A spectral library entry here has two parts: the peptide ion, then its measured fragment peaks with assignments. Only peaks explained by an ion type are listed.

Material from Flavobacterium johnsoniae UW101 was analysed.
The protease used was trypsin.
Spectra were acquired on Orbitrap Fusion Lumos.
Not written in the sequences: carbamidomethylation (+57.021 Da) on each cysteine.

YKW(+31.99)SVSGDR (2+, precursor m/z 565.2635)
112.086 2.1 R-NH3 immonium,
136.074 17.3 Y immonium,
158.091 3.6 y1-NH3,
175.117 17.8 y1,
187.106 3.5 internal-SV,
209.090 3.6 y4-NH3++,
275.137 8.7 b2-NH3,
292.164 25.0 b2,
347.167 9.9 y3,
417.169 6.3 y4-NH3,
434.196 24.5 y4,
474.727 5.5 y8-H2O++,
483.732 12.2 y8++,
510.231 20.6 b3,
533.263 12.6 y5,
602.286 3.3 y6-H2O,
620.295 100.0 y6,
820.352 23.1 y7-H2O,
838.362 91.9 y7
Estimated probability: 0.90